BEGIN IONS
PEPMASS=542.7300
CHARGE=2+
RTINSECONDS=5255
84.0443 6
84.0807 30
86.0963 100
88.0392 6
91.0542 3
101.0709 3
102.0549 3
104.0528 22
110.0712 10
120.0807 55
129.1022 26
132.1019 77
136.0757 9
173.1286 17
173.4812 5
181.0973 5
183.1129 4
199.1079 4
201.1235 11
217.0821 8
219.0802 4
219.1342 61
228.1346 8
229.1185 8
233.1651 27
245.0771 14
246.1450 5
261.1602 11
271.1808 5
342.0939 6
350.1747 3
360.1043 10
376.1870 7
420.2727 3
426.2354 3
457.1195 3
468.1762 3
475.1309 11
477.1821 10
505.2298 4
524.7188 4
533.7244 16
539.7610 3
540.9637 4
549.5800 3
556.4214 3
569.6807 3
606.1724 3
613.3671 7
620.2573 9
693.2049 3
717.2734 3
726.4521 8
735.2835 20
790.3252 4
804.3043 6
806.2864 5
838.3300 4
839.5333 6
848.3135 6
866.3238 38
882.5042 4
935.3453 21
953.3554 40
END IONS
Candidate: FLDEDDMSL, 99%
PTMs: none; Molecular formula: C46H69N9O19S; Calculated monoisotopic mass: 1083.4430 Da; Matched intensity: 74%; Bonds covered: 7 of 8; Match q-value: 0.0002; Taxon: Homo sapiens
Ions assigned: 86.10 is immonium L/I; 132.10 is y1; 219.13 is y2; 120.08 is immonium F; 953.36 is b8; 866.32 is b7; 233.17 is a2; 104.05 is immonium M; 935.35 is b8-H2O; 735.28 is b6; 533.72 is parent-H2O(2+); 245.08 is internal-DE; 475.13 is internal-DEDD; 261.16 is b2; 201.12 is y2-H2O; 360.10 is internal-DED; 620.26 is b5; 217.08 is internal-DE-CO; 229.12 is internal-LD; 376.19 is b3; 84.04 is immonium E-H2O; 88.04 is immonium D; 342.09 is internal-DED-H2O; 848.31 is b7-H2O; 806.29 is y7-H2O; 505.23 is b4; 219.08 is internal-MS; 838.33 is a7; 102.05 is immonium E; 717.27 is b6-H2O; 350.17 is y3

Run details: Species of origin: Homo sapiens. Conditions of this sample: run type: fraction series; strain: SK-N-MC expressing HLA-A*02:01; material: cells; health: Ewing sarcoma; treatment: interferon gamma; dose: 100 IU/mL; time: 24 h; extract: HLA class I peptides (bb7.2 immunoprecipitation); fraction: 3. The workflow contained no protease digestion step. Instrument: Orbitrap Fusion (fragmentation by HCD).